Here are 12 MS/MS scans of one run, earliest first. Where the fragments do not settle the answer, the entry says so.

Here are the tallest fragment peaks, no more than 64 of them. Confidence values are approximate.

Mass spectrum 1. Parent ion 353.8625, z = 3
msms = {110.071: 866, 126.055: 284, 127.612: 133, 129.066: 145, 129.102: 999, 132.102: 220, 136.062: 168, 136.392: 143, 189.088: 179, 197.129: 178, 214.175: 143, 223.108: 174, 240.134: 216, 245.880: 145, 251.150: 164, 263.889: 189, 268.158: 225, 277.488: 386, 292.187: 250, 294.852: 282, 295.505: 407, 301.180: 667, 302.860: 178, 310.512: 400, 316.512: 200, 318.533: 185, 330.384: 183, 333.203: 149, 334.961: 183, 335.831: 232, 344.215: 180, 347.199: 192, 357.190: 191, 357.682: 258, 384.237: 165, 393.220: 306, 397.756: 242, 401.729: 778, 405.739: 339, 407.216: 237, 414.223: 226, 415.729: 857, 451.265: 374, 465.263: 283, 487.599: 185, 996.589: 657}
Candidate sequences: unidentified
Precursor neutral mass: 1058.566 Da

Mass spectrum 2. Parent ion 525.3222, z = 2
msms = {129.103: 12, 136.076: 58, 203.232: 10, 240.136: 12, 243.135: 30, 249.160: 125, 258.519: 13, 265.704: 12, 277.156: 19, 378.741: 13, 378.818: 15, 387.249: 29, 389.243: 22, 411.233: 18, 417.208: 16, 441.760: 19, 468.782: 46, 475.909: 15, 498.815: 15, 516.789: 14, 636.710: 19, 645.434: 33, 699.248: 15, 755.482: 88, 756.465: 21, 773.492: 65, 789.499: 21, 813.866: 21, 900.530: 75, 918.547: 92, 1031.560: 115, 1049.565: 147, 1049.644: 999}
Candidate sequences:
1. YIQKKKEL: fairly high
Elemental formula: C49H84N12O13
Error: +1.7 ppm
Cleavages seen: 5 of 7
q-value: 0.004
Precursor neutral mass: 1048.630 Da
Assigned peaks: {"389.243": "y_3 +KEL", "645.434": "y_5 +KK", "773.492": "y_6 +Q", "387.249": "y_6^2", "277.156": "b_2 +YI", "789.499": "b_6", "918.547": "b_7 +E", "243.135": "y_2-H2O", "755.482": "y_6-H2O", "756.465": "y_6-NH3", "378.741": "y_6-NH3^2", "900.530": "b_7-H2O", "249.160": "a_2", "1049.644": "p", "136.076": "imm(Y)"}

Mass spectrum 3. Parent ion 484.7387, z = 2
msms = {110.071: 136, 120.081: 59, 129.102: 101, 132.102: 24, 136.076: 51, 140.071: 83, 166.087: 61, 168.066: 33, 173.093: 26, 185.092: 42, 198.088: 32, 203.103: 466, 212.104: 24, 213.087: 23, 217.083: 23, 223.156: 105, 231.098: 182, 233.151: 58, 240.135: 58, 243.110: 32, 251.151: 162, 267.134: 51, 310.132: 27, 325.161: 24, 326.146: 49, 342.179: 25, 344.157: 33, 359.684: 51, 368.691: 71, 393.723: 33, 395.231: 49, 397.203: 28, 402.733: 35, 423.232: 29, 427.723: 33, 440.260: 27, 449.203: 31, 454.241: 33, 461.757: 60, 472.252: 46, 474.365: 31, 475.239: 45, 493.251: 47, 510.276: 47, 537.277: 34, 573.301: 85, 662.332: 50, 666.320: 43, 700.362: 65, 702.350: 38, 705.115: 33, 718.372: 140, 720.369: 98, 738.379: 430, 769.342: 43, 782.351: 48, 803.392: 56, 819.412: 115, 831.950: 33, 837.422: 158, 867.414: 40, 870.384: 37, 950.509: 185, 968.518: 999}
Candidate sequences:
1. TEGGTQKTF: high
Elemental formula: C41H65N11O16
Error: +1.8 ppm
Cleavages seen: 5 of 8
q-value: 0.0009
Precursor neutral mass: 967.463 Da
Assigned peaks: {"166.087": "y_1 +F", "267.134": "y_2 +T", "395.231": "y_3 +K", "738.379": "y_7", "867.414": "y_8 +E", "231.098": "b_2 +TE", "803.392": "b_8", "720.369": "y_7-H2O", "213.087": "b_2-H2O", "203.103": "a_2", "344.157": "internal-GGTQ", "120.081": "imm(F)"}

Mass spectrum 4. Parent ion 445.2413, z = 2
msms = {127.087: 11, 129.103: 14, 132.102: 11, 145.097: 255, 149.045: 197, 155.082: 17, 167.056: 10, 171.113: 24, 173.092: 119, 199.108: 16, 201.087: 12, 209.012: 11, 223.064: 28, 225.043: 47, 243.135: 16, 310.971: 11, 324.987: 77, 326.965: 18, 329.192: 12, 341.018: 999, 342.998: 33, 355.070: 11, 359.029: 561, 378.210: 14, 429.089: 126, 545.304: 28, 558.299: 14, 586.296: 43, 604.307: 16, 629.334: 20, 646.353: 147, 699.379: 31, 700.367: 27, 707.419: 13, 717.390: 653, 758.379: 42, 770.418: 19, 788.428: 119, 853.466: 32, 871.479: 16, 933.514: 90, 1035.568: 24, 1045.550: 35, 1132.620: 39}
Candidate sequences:
1. TAATRQEL: high
Elemental formula: C36H64N12O14
Error: +1.7 ppm
Cleavages seen: 6 of 7
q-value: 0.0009
Precursor neutral mass: 888.468 Da
Assigned peaks: {"132.102": "y_1 +L", "545.304": "y_4 +RQE", "646.353": "y_5 +T", "717.390": "y_6 +A", "788.428": "y_7 +A", "173.092": "b_2 +TA", "629.334": "b_6", "758.379": "b_7 +E", "243.135": "y_2-H2O", "699.379": "y_6-H2O", "700.367": "y_6-NH3", "770.418": "y_7-H2O", "155.082": "b_2-H2O", "145.097": "a_2", "329.192": "internal-ATR"}

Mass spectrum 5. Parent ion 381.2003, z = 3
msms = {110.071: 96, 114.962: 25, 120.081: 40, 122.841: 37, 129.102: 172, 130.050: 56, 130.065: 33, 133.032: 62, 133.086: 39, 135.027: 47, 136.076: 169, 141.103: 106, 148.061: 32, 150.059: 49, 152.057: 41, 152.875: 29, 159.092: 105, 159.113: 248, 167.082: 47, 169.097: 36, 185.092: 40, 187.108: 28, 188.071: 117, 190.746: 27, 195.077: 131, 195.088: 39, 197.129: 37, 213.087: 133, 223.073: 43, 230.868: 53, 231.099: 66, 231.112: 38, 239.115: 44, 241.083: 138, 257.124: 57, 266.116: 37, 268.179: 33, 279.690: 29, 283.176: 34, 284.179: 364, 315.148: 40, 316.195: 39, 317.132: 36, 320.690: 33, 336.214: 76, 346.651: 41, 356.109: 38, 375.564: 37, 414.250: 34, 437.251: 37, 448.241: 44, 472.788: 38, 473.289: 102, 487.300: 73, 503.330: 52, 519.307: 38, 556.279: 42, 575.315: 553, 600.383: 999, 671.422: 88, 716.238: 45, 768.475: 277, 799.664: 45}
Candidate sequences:
1. EEDPAPSRKI: fairly high
Elemental formula: C48H80N14O18
Error: +1.4 ppm
Cleavages seen: 4 of 9
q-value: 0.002
Precursor neutral mass: 1140.579 Da
Assigned peaks: {"503.330": "y_4", "600.383": "y_5 +P", "671.422": "y_6 +A", "336.214": "y_6^2", "768.475": "y_7 +P", "241.083": "b_2-H2O", "356.109": "b_3-H2O", "231.099": "a_2"}

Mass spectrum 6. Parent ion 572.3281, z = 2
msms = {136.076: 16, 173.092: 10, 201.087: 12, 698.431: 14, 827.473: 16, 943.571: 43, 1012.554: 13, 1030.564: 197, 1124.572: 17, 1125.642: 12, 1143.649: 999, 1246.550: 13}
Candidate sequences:
1. AEVELSARRL: low
Precursor neutral mass: 1142.642 Da
Assigned peaks: {"943.571": "y_8", "201.087": "b_2 +AE", "1012.554": "b_9", "698.431": "y_6-NH3", "827.473": "y_7-NH3", "173.092": "a_2", "1143.649": "p"}

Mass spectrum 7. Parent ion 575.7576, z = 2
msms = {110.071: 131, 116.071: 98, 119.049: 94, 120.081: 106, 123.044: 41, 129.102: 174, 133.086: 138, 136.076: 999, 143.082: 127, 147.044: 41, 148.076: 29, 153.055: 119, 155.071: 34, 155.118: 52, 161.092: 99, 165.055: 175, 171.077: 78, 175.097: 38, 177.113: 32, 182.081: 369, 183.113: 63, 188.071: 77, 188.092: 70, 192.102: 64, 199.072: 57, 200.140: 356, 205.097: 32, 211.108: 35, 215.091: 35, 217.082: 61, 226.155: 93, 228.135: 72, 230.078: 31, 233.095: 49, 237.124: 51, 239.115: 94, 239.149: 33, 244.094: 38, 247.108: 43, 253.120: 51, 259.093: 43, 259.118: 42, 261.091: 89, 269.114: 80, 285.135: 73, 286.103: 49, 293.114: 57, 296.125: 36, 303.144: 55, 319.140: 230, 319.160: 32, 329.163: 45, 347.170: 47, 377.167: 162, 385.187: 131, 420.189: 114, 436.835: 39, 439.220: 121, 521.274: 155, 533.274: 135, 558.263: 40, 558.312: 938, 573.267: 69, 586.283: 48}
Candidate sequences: not identified
Precursor neutral mass: 1149.501 Da

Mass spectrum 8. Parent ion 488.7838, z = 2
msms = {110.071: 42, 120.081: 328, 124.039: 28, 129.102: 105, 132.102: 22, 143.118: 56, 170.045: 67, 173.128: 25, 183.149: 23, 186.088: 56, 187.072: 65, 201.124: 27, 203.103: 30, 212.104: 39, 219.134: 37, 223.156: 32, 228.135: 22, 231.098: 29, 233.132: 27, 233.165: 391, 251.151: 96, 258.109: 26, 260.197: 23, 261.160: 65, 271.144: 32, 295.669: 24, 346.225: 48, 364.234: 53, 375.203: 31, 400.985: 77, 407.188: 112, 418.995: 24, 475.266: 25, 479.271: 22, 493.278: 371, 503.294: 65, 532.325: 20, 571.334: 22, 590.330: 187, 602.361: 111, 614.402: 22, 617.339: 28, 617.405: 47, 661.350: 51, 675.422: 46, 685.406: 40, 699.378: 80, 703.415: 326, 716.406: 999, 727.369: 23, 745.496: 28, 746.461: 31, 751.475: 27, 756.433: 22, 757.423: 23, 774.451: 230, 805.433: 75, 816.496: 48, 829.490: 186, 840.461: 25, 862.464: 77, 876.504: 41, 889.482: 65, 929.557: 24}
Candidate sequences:
1. FLNVRTQV: high
Elemental formula: C44H73N13O12
Error: +2.9 ppm
Cleavages seen: 4 of 7
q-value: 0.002
Precursor neutral mass: 975.553 Da
Assigned peaks: {"503.294": "y_4", "602.361": "y_5 +V", "716.406": "y_6 +N", "829.490": "y_7 +L", "261.160": "b_2 +FL", "375.203": "b_3 +N", "228.135": "y_2-H2O", "699.378": "y_6-NH3", "233.165": "a_2", "120.081": "imm(F)"}

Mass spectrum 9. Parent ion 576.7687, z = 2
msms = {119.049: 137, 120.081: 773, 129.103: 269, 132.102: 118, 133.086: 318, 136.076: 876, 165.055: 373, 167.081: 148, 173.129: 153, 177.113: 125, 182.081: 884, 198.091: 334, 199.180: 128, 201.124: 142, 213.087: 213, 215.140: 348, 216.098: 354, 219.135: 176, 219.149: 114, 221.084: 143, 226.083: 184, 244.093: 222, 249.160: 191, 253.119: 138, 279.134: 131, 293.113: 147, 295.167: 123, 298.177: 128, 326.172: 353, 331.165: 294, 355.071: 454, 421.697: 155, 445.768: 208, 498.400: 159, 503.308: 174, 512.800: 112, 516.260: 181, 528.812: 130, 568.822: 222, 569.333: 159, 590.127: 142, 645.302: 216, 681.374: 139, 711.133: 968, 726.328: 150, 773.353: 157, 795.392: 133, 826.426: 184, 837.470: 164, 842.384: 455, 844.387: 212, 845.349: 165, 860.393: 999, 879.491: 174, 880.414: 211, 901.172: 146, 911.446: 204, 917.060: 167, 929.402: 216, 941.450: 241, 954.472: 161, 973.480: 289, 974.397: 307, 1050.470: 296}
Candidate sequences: none found
Precursor neutral mass: 1151.523 Da

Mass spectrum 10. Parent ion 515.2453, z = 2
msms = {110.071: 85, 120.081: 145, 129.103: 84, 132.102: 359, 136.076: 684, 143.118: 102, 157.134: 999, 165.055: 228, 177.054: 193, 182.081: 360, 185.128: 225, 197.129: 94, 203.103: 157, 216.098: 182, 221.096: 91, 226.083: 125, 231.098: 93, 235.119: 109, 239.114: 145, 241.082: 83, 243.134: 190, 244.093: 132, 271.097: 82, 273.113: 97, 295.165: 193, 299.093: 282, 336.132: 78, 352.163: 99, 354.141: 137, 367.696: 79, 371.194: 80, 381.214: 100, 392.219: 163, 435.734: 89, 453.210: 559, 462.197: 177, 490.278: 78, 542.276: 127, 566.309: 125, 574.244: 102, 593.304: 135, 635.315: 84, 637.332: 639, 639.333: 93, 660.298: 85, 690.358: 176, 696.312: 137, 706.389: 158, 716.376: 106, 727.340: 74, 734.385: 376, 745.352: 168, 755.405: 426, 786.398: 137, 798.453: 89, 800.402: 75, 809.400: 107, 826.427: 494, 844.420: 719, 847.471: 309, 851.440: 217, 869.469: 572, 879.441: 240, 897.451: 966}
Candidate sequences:
1. NEFPHAIAM: fairly high
Elemental formula: C46H68N12O13S
Error: +1.1 ppm
Cleavages seen: 5 of 8
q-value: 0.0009
Precursor neutral mass: 1028.476 Da
Assigned peaks: {"221.096": "y_2 +AM", "542.276": "y_5 +HAI", "639.333": "y_6 +P", "786.398": "y_7 +F", "244.093": "b_2 +NE", "696.312": "b_6", "809.400": "b_7 +I", "226.083": "b_2-H2O", "216.098": "a_2", "110.071": "imm(H)", "120.081": "imm(F)"}

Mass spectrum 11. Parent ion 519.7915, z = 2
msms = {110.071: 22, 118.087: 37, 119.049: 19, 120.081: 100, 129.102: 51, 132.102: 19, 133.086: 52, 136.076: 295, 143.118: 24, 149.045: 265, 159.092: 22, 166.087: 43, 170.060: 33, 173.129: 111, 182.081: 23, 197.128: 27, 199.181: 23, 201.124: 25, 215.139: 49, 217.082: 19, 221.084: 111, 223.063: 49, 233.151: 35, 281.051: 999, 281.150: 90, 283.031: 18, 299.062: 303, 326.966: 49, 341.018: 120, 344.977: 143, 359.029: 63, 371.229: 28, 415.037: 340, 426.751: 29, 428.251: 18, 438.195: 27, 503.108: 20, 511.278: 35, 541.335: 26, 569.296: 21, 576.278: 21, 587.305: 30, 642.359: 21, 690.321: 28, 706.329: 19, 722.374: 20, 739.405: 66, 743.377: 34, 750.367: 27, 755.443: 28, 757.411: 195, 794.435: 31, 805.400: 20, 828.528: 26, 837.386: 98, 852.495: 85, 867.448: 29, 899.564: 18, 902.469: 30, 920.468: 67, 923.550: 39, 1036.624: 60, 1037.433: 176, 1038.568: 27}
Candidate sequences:
1. WPLQRPEL: medium
Precursor neutral mass: 1037.568 Da
Assigned peaks: {"132.102": "y_1 +L", "642.359": "y_5", "755.443": "y_6 +L", "852.495": "y_7 +P", "426.751": "y_7^2", "511.278": "p-NH3^2", "1038.568": "p", "159.092": "imm(W)"}
Likely co-fragmented peptide: GLKELSEYV (2+), giving y_1 118.087, y_2 281.150, b_4 428.251, b_5 541.335, b_7 757.411, y_7 867.448, b_8 920.468

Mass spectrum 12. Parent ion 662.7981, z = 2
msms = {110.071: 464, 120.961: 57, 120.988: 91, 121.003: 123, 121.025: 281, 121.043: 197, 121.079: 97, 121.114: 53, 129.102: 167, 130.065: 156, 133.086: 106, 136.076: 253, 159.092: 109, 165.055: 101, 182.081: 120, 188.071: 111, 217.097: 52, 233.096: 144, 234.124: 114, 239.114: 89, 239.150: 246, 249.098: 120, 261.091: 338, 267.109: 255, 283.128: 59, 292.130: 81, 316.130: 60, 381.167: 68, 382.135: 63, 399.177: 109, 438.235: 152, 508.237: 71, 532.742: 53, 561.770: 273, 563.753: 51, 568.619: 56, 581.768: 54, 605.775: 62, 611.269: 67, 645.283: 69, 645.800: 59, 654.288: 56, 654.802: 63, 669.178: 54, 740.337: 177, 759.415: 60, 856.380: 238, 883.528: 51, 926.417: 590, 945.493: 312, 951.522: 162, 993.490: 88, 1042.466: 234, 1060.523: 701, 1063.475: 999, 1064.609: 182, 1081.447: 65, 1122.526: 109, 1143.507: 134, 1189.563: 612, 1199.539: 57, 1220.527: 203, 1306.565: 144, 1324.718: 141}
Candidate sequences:
1. NFHWRDWTY: high
Elemental formula: C64H77N17O15
Error: +2.4 ppm
Cleavages seen: 7 of 8
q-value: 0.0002
Precursor neutral mass: 1323.582 Da
Assigned peaks: {"182.081": "y_1 +Y", "283.128": "y_2 +T", "740.337": "y_5 +RDW", "926.417": "y_6 +W", "1063.475": "y_7 +H", "605.775": "y_8^2 +F", "399.177": "b_3 +NFH", "856.380": "b_6 +WRD", "1042.466": "b_7 +W", "1143.507": "b_8 +T", "381.167": "b_3-H2O", "234.124": "a_2", "654.288": "p-NH3^2", "110.071": "imm(H)", "136.076": "imm(Y)", "159.092": "imm(W)"}

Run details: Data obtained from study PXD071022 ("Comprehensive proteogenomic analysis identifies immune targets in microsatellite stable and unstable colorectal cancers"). Origin (species): Homo sapiens. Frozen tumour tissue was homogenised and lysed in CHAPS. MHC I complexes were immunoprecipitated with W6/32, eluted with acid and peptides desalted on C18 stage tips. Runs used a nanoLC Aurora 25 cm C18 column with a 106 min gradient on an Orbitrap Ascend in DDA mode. Conditions of this sample: material: primary tumor tissue (colon); clinical group: colorectal signet ring cell carcinoma; extract: HLA class I peptides (W6/32 immunoprecipitation). No protease was added before measurement. The measurements were made on Orbitrap Ascend.